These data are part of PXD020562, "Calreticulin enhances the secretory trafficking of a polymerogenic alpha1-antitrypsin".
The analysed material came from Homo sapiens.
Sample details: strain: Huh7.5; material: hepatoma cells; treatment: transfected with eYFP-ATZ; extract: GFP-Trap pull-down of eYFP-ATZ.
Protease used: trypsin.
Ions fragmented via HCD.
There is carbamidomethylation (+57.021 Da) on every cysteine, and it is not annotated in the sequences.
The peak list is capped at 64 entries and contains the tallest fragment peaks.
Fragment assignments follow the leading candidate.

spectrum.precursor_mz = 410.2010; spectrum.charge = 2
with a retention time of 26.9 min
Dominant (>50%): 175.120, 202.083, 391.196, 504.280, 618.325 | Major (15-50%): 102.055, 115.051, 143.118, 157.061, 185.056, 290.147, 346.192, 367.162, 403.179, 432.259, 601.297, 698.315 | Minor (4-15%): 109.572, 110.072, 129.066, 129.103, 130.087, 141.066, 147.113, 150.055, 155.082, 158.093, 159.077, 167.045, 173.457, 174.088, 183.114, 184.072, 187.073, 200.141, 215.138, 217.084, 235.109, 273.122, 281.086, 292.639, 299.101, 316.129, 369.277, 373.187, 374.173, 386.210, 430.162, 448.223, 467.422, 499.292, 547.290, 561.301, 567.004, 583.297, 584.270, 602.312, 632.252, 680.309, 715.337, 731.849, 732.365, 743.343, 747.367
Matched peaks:
175.12,y1 +R
290.15,y2 +D
391.20,y3 +T
504.28,y4 +L
618.33,y5 +N
732.37,y6 +N
202.08,b2 +SN
316.13,b3 +N
158.09,y1-NH3
273.12,y2-NH3
373.19,y3-H2O
601.30,y5-NH3
715.34,y6-NH3
184.07,b2-H2O
185.06,b2-NH3
299.10,b3-NH3
174.09,a2
215.14,LT internal
217.08,TD internal
Top hit: SNNLTDR (prob. 99%)
Modified residues: none; Molecular formula: C31H54N12O14; Precursor error: -1.0 ppm; Explained intensity: 52%; Bonds covered: 6 of 6; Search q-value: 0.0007; Taxon: Homo sapiens; Observed mass: 818.387 Da; Residues the ladder does not order: none